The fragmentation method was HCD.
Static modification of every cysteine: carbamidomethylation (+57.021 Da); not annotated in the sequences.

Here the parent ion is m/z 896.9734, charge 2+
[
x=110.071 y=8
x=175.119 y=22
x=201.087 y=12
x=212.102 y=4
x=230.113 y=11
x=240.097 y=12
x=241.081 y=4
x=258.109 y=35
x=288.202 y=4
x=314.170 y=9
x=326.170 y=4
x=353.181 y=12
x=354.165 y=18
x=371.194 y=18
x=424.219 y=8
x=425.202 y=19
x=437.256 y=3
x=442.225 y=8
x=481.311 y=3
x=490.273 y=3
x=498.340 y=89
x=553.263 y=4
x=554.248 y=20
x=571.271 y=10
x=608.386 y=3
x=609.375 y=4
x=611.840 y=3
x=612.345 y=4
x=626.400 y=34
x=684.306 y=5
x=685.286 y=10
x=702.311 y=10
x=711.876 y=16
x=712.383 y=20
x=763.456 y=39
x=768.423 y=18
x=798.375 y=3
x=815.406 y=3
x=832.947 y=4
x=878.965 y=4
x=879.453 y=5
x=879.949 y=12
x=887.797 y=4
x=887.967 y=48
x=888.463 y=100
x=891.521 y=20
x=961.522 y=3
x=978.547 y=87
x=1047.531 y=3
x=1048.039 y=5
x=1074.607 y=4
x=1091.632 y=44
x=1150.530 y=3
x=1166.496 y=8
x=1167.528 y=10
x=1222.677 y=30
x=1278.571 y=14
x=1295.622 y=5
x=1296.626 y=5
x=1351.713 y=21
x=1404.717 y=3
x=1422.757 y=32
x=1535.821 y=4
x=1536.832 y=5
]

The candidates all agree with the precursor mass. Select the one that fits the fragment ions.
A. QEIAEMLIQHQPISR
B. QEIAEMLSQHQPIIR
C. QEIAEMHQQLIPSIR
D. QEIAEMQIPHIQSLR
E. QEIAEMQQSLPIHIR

Candidate B.

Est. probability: 0.99
Fragment assignments:
888.463  prec-NH3++
498.340  y4
978.547  y8
887.967  prec-H2O++
1091.632  y9
763.456  y6
258.109  b2
626.400  y5
1422.757  y12
1222.677  y10
175.119  y1
1351.713  y11
554.248  b5-NH3
712.383  y12++ isotope
891.521  y7
425.202  b4-NH3
354.165  b3-NH3
371.194  b3
768.423  y13++
711.876  y12++
1278.571  b11-NH3
240.097  b2-H2O
201.087  int. AE
353.181  b3-H2O
230.113  a2
571.271  b5
702.311  b6
685.286  b6-NH3
1167.528  b10
314.170  int. EIA
110.071  imm H
424.219  b4-H2O
442.225  b4
1536.832  y13 isotope
1296.626  b11 isotope
684.306  b6-H2O
1295.622  b11
1535.821  y13
832.947  y14++
241.081  b2-NH3
609.375  y5-NH3
288.202  y2
612.345  y10++ isotope
553.263  b5-H2O
1074.607  y9-NH3
481.311  y4-NH3
1150.530  b10-NH3
815.406  b7
961.522  y8-NH3
611.840  y10++
1404.717  y12-H2O
798.375  b7-NH3